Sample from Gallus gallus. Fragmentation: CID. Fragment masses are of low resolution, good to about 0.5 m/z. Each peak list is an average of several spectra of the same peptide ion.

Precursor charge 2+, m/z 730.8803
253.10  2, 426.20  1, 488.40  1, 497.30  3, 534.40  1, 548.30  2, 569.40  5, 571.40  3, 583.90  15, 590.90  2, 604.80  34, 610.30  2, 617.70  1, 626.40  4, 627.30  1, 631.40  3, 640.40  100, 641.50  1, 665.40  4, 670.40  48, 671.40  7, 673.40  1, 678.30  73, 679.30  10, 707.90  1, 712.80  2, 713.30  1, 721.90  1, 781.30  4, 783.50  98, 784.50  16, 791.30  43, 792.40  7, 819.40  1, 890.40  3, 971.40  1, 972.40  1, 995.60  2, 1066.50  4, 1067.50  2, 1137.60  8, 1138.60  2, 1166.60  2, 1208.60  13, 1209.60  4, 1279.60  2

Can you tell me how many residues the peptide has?
13 residues long.

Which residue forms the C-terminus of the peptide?
Y, tyrosine.

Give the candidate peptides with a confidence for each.
RDWLVIPDAAAAY - 0.99

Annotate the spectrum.
y2 = 253.10, b10^2 = 569.40, b4 = 571.40, b11^2 = 604.80, b12^2 = 640.40, b5 = 670.40, b5 13C = 671.40, y7 = 678.30, y7 13C = 679.30, b6 = 783.50, b6 13C = 784.50, y8 = 791.30, y8 13C = 792.40, y9 = 890.40, b9 = 1066.50, b9 13C = 1067.50, b10 = 1137.60, b10 13C = 1138.60, b11 = 1208.60, b11 13C = 1209.60

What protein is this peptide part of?
Apovitellenin-1 (P02659), residues 33 to 45.

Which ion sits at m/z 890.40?
m/z 890.40: y9, the last 9 residues (VIPDAAAAY), charge 1+.

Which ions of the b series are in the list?
b4, b5, b6, b9, b10, b11 and b12.